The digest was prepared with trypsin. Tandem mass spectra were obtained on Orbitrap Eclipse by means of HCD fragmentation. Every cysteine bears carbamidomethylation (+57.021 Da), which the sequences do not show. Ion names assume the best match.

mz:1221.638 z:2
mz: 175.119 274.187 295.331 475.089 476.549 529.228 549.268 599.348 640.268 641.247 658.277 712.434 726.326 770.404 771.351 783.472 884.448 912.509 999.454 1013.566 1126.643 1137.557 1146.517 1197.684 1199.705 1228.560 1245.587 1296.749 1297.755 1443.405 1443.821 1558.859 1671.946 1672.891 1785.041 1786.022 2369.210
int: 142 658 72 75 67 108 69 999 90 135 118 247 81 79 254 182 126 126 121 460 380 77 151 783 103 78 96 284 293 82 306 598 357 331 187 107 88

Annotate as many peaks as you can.
y1 175.119, y2 274.187, b5 529.228, y5 599.348, b6-H2O 640.268, b6-NH3 641.247, b6 658.277, y6 712.434, b7 771.351, y7 783.472, b8 884.448, y8 912.509, b9 999.454, y9 1013.566, y10 1126.643, b10 1146.517, y11 1197.684, b11-NH3 1228.560, b11 1245.587, y12 1296.749, y12 isotope 1297.755, y13 1443.821, y14 1558.859, y15 1671.946, y16 1785.041

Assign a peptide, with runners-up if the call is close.
  GLNEDELLDFVALTEALPLDVR [almost certain, 99%]

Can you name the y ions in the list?
y1, y2, y5, y6, y7, y8, y9, y10, y11, y12, y13, y14, y15 and y16.